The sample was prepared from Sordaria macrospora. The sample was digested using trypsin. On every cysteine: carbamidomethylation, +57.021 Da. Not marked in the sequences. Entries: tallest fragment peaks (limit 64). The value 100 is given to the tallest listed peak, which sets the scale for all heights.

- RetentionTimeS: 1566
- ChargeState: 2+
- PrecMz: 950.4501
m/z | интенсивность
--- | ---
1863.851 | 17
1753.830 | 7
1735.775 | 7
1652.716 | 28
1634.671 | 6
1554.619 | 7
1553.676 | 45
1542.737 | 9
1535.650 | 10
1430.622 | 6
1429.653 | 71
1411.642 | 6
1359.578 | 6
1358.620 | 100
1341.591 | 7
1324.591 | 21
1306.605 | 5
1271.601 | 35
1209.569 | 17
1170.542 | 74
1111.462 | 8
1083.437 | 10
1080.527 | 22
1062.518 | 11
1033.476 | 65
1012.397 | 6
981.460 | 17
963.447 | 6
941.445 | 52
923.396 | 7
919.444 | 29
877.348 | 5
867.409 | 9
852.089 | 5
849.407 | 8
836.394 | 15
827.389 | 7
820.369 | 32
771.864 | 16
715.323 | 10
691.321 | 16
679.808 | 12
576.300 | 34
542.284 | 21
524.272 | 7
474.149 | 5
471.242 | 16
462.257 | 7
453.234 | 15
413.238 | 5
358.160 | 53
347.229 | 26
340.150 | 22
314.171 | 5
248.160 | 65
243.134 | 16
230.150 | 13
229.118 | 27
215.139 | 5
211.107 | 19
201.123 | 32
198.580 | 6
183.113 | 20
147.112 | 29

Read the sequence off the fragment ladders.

The neutral mass is 1898.886 Da for the 2+ precursor at m/z 950.4501.

Reading the y ions from the C-terminus, with water plus a proton (19.018) as the start:
y1 147.112: +128.094 = K
y2 248.160: +101.048 = T
y3 347.229: +99.069 = V
y4 462.257: +115.028 = D
y5 576.300: +114.043 = N
y6 691.321: +115.021 = D
y7 820.369: +129.048 = E
y8 919.444: +99.075 = V
y9 1033.476: +114.032 = N
y10 1170.542: +137.066 = H
y11 1271.601: +101.059 = T
y12 1358.620: +87.019 = S
y13 1429.653: +71.033 = A
y14 1542.737: +113.084 = L/I
Between the last y ion and the whole peptide (MH+): 357.16 = a stretch of undetermined residues

From a start of one proton (1.007), the b ions read from the N-terminal end:
b2 229.118: +228.111 = a gap that may be D + L/I, or E + V, or M + P (this step gives no order)
b3 358.160: +129.042 = E
b4 471.242: +113.082 = L/I
b5 542.284: +71.042 = A
b(n) 867.409: +325.125 = a stretch of undetermined residues
b(n) 981.460: +114.051 = N
b(n) 1080.527: +99.067 = V
b(n) 1209.569: +129.042 = E
b(n) 1324.591: +115.022 = D
b(n) 1553.676: +229.085 = a gap that may be D + N (this step gives no order)
The whole peptide (MH+ - H2O) lies 328.21 above the last b ion, matching a stretch of undetermined residues

So far the sequence reads {228.111}ELASTHNVEDNDVTK, with masses in place of the unread parts. L = Leu or Ile.

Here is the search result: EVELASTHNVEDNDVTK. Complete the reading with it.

The gap of 228.111 is EV, calculated 228.111.
The peptide's calculated mass is 1898.886 Da.

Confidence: 99%
Peak assignments:
| m/z | ion |
|---|---|
| 1358.62 | y12 |
| 1170.54 | y10 |
| 1429.65 | y13 |
| 1033.48 | y9 |
| 248.16 | y2 |
| 358.16 | b3 |
| 941.45 | precursor-H2O^2 |
| 1553.68 | b14 |
| 1271.60 | y11 |
| 576.30 | y5 |
| 820.37 | y7 |
| 201.12 | a2 |
| 919.44 | y8 |
| 147.11 | y1 |
| 1652.72 | b15 |
| 229.12 | b2 |
| 347.23 | y3 |
| 340.15 | b3-H2O |
| 1080.53 | b10 |
| 1324.59 | b12 |
| 542.28 | b5 |
| 211.11 | b2-H2O |
| 981.46 | b9 |
| 1209.57 | b11 |
| 691.32 | y6 |
| 771.86 | y14^2 |
| 471.24 | b4 |
| 243.13 | internal EL |
| 836.39 | y15^2 |
| 453.23 | b4-H2O |
| 230.15 | y2-H2O |
| 679.81 | y12^2 |
| 1062.52 | b10-H2O |
| 1535.65 | b14-H2O |
| 715.32 | y13^2 |
| 867.41 | b8 |
| 1542.74 | y14 |
| 849.41 | b8-H2O |
| 1341.59 | y12-NH3 |
| 1753.83 | y16-NH3 |
| 524.27 | b5-H2O |
| 827.39 | y15-H2O^2 |
| 1735.78 | b16-H2O |
| 462.26 | y4 |
| 1411.64 | y13-H2O |
| 963.45 | b9-H2O |
| 1306.61 | b12-H2O |
| 474.15 | internal EDND |
| 215.14 | internal EL-CO |
| 314.17 | internal ELA |
| 413.24 | internal VELA |